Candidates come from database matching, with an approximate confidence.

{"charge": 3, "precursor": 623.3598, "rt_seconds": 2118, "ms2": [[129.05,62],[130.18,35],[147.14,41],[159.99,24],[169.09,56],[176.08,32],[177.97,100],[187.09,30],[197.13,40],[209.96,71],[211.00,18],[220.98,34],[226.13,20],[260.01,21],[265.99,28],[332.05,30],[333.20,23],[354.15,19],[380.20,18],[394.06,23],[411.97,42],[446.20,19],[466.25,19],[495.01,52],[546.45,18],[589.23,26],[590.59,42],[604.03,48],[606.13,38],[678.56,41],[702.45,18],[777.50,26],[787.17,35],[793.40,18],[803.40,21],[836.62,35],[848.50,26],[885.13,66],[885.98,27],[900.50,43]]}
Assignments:
- 885.13: y15++
- 129.05: y1-H2O
- 169.09: a2
- 604.03: y10++
- 590.59: y15+++
- 147.14: y1
- 197.13: b2
- 787.17: y13++
- 836.62: y14++
- 777.50: b7
- 446.20: y4
- 793.40: y6
- 546.45: y9++
Putative peptide: VPVIRPDVAKW(diox)ELSVK
Probability correct: 0.85
Runners-up: another sequence or form - 0.15
Mods: dioxidation on W11; Matched intensity: 37%; Cleavages seen: 8 of 15; Protein match: Propionyl-CoA carboxylase alpha chain, mitochondrial (Pcca, P14882); Measured neutral mass: 1867.058 Da; Order taken from the database: I4-P6, V8-K10, W11-E12, L13-V15

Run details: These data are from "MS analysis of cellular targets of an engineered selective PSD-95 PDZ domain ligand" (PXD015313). Sample species: Rattus norvegicus. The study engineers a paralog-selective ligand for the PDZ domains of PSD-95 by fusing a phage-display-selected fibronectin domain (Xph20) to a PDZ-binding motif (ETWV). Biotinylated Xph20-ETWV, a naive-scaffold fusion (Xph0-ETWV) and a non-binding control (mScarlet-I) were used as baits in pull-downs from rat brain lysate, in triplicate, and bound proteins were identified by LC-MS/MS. Digestion of the proteins employed trypsin. Which instrument and fragmentation? Orbitrap Fusion Lumos and HCD. Expect fragment mass errors of up to 0.5 m/z.